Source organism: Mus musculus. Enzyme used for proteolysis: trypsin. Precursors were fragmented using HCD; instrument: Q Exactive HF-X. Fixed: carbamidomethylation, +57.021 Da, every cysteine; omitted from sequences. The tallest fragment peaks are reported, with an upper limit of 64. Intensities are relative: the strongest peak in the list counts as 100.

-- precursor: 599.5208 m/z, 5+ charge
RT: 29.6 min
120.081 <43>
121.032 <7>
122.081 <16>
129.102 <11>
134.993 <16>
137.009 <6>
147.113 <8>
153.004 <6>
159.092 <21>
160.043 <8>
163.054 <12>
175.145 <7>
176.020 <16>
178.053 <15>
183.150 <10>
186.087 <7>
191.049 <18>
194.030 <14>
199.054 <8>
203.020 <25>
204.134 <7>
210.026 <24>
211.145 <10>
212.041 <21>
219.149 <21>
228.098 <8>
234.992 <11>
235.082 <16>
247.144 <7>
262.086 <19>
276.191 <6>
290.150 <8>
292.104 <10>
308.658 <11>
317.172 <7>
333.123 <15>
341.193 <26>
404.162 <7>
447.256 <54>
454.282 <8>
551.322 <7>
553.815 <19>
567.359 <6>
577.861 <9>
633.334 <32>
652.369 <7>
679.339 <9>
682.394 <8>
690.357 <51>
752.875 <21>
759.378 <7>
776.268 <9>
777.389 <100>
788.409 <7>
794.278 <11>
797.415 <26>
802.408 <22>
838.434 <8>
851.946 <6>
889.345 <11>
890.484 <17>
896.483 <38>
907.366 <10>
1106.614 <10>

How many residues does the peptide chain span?
The peptide has 27 residues.

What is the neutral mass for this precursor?
2992.568 Da; that is (m/z − 1.00728) times 5.

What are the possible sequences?
VFGTHTTQKELFDVVANPLVDDLIHGK
Estimated confidence: confident, 99%
Could also be: none

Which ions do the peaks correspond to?
147.113 y1+ +K, 204.134 y2+ +G, 341.193 y3+ +H, 567.359 y5+ +LI, 682.394 y6+ +D, 797.415 y7+ +D, 896.483 y8+ +V, 1106.614 y10+ +PL, 553.815 y10++, 247.144 b2+ +VF, 752.875 b13++, 802.408 b14++ +V, 851.946 b15++ +V, 129.102 y1-H2O+, 219.149 a2+, 120.081 Imm-F

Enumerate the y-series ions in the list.
y1, y2, y3, y5, y6, y7, y8 and y10.

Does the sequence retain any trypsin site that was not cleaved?
Yes, 1; the enzyme did not cut after K9.